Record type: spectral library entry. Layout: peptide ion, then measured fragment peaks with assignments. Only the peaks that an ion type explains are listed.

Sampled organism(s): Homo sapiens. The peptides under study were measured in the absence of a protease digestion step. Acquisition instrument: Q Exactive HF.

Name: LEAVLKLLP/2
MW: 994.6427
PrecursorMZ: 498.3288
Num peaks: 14
70.066 27 Imm-P
72.082 8 Imm-V
84.082 6 Imm-K-NH3
86.097 100 Imm-L/I
102.056 8 Imm-E
116.071 86 y1
215.140 63 a2
242.187 8 internal-LK
243.134 37 b2
314.172 10 b3
413.239 9 b4
468.353 8 internal-LKLL
654.419 11 b6
767.503 11 b7
Estimated probability: 99%

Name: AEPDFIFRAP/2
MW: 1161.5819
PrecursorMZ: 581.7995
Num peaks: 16
84.045 7 Imm-E-H2O
86.097 51 Imm-L/I
102.055 12 Imm-E
116.071 10 y1
120.081 29 Imm-F
173.093 26 a2
185.093 26 internal-PD-CO
201.087 23 b2
213.087 41 internal-PD
360.156 15 internal-PDF
481.758 18 y8^2
490.278 48 y4
603.363 59 y5
750.431 100 y6
865.457 68 y7
962.508 63 y8
Estimated probability: 99%

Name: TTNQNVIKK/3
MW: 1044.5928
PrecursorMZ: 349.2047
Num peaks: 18
74.061 65 y1^2
84.045 47 Imm-Q-NH3
84.081 100 Imm-K-NH3
86.097 45 Imm-L/I
87.056 17 Imm-N
101.071 14 Imm-Q
101.108 5 Imm-K
129.102 96 y1-H2O
130.086 51 y1-NH3
147.113 27 y1
175.108 23 a2
203.102 5 b2
275.207 28 y2
388.291 16 y3
422.255 8 y7^2
487.362 5 y4
601.402 14 y5
712.437 6 y6-NH3
Estimated probability: 99%